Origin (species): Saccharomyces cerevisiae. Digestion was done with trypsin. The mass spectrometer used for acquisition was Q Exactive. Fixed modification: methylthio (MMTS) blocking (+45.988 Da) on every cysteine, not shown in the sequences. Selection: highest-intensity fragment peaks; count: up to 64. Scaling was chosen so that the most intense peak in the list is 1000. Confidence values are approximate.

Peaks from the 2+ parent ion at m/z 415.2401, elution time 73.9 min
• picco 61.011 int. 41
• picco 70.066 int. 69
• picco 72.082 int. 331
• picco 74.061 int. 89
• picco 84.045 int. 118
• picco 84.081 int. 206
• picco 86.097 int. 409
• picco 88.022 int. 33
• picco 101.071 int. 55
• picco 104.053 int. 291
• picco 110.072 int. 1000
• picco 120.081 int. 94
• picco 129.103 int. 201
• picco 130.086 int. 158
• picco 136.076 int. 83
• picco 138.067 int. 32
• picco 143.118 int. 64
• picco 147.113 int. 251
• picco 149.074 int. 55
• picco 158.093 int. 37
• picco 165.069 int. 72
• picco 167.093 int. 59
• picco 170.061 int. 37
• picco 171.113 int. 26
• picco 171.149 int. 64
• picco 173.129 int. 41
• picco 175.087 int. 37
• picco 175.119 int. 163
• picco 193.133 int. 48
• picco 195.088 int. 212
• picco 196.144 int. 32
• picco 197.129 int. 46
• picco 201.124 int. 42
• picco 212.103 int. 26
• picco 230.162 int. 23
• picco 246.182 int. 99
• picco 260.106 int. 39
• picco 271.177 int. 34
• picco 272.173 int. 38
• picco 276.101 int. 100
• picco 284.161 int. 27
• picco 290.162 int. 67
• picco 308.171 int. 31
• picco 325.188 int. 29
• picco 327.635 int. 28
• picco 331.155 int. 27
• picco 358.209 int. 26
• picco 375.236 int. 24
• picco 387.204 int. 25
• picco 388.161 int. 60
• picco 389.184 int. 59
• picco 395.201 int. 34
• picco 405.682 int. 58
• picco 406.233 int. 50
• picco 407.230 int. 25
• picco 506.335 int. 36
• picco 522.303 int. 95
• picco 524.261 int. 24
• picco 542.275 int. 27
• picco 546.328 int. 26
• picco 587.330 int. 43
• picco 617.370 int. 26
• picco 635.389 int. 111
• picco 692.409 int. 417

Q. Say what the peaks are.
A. 86.10 immonium L/I, 110.07 immonium H, 120.08 immonium F, 143.12 int(GL-CO), 158.09 y1-NH3, 167.09 a2, 171.11 int(GL), 173.13 int(SI-CO), 175.12 y1, 195.09 b2, 201.12 int(SI), 271.18 y2-NH3, 290.16 b3-H2O, 308.17 b3, 358.21 y3-NH3, 375.24 y3, 406.23 precursor-H2O++, 522.30 y4, 524.26 b5-H2O, 542.28 b5, 635.39 y5, 692.41 y6

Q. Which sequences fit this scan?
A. HGLFSIR (fairly confident)